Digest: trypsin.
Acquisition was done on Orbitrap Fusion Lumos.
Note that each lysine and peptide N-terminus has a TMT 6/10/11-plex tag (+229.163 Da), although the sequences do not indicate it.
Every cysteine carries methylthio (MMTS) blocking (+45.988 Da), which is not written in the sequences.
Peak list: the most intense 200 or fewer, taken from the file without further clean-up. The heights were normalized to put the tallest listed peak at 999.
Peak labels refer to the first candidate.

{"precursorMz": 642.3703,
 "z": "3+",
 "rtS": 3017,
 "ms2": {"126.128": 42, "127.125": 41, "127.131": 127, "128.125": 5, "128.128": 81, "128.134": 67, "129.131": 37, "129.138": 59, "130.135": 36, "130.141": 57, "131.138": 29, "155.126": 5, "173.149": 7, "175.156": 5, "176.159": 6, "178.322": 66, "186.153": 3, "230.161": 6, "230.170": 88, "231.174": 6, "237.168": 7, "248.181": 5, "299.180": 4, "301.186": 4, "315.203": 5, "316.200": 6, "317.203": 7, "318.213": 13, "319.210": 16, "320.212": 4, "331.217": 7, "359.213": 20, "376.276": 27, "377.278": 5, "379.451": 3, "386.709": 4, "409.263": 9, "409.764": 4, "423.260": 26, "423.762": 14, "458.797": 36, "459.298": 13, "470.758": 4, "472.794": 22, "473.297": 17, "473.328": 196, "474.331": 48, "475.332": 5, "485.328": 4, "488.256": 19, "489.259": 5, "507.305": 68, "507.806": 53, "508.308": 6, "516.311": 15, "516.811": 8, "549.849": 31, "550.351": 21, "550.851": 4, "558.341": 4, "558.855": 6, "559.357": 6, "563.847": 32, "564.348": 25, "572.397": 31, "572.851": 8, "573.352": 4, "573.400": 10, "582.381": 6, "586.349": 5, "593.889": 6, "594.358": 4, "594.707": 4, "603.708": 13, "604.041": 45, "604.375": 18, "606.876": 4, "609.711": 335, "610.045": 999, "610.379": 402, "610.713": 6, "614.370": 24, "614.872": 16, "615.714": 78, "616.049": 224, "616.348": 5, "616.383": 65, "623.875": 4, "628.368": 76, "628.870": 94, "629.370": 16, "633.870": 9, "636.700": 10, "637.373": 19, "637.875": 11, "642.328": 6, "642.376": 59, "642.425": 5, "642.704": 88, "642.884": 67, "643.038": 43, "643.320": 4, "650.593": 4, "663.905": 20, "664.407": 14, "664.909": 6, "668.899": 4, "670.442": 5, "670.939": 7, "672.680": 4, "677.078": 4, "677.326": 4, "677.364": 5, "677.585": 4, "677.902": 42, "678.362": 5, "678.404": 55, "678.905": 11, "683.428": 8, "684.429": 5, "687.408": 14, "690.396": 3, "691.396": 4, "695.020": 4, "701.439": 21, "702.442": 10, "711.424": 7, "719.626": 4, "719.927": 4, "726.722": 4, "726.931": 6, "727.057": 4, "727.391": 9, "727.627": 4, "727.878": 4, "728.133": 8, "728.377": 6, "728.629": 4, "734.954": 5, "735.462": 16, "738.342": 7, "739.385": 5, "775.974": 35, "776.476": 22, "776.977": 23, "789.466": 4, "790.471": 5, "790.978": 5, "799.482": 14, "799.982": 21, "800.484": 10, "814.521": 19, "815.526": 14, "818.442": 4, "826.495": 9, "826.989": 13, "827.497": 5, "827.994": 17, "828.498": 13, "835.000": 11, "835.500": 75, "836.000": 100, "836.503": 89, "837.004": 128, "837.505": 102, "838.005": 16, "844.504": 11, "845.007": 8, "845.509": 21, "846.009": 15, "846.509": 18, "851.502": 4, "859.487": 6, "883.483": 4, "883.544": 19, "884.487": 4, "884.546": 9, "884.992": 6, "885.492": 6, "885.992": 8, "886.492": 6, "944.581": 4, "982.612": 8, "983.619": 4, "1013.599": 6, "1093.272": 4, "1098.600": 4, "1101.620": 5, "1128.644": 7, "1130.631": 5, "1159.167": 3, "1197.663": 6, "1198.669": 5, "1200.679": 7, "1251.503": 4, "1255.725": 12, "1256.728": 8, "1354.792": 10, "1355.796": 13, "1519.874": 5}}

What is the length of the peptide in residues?
10 residues long.

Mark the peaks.
ion	m/z
y1	376.276
y2	473.328
y2^2	237.168
y3	572.397
y4	701.439
y5	814.521
b1	359.213
b2	488.256
b3	845.509
b3^2	423.260
b4	944.581
b4^2	472.794
b7^2	677.364
y4-H2O	683.428
y6-H3PO4	883.544
y7-H3PO4	982.612
y8-H3PO4^2	670.442
y9-H3PO4^2	734.954
b5-H3PO4	1013.599
b5-H3PO4^2	507.305
b6-H3PO4^2	563.847
b7-H3PO4	1255.725
b7-H3PO4^2	628.368
b8-H3PO4	1354.792
b8-H3PO4^2	677.902
a1	331.217
prec-H3PO4^3	609.711
prec-NH3^3	636.700
cleaved tag	230.170
reporter ion	126.128
reporter ion	127.125
reporter ion	127.131
reporter ion	128.125
reporter ion	128.128
reporter ion	128.134
reporter ion	129.131
reporter ion	129.138
reporter ion	130.135
reporter ion	130.141
reporter ion	131.138
cleaved tag M+1	231.174
y1 M+1	377.278
b3^2 M+1	423.762
b4^2 M+1	473.297
y2 M+1	474.331
y2 M+2	475.332
b2 M+1	489.259
b5-H3PO4^2 M+1	507.806
b5-H3PO4^2 M+2	508.308
b6-H3PO4^2 M+1	564.348
y3 M+1	573.400
b7-H3PO4^2 M+1	628.870
b7-H3PO4^2 M+2	629.370
y8-H3PO4^2 M+1	670.939
b8-H3PO4^2 M+1	678.404
b8-H3PO4^2 M+2	678.905
y4-H2O M+1	684.429
y4 M+1	702.442
y5 M+1	815.526
b3 M+1	846.509
y6-H3PO4 M+1	884.546
y7-H3PO4 M+1	983.619
b7-H3PO4 M+1	1256.728
b8-H3PO4 M+1	1355.796

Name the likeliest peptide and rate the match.
EEKVS[Phospho]IEVPK, 0.99